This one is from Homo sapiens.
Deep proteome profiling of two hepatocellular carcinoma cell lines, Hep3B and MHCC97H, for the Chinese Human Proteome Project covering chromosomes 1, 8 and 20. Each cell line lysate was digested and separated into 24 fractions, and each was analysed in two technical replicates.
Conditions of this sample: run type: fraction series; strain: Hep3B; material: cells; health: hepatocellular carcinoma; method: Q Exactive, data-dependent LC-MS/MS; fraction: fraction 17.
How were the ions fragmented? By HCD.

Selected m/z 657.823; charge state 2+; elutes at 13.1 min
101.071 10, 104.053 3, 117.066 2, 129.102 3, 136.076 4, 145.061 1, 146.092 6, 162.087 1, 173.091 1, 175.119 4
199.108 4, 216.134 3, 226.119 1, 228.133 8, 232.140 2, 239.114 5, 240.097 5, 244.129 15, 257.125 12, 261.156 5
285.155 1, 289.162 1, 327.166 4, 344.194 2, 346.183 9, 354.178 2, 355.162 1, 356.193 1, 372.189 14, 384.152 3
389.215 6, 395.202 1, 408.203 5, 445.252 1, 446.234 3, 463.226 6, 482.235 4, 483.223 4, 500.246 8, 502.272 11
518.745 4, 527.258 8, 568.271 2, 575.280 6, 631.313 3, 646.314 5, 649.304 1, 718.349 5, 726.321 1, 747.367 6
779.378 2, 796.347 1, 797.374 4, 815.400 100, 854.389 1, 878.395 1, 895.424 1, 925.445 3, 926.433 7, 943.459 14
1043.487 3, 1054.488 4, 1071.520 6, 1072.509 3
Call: SGVQQPSEGVGGGR
Confidence: confident, 99%
Explained intensity: 75%
Bonds covered: 12 of 13
Organism: Homo sapiens
Fragment annotation:
y9	815.400
b3	244.129
y10	943.459
b4	372.189
QQ internal	257.125
y6	502.272
immonium Q	101.071
y4	346.183
b5	500.246
VQ internal	228.133
y11-18^2	527.258
y10-17	926.433
y11	1071.520
y10-18^2	463.226
y8	718.349
y9^2	408.203
y1	175.119
b5-18	482.235
b5-17	483.223
y11-17	1054.488
a3	216.134
y7	631.313
y10-18	925.445
b4-18	354.178
a4	344.194
a2	117.066
y2	232.140
b4-17	355.162
b8-17	796.347
y3	289.162
y5	445.252
precursor-17^2	649.304
VQQ internal	356.193
b3-18	226.119
GVQ internal	285.155
b2	145.061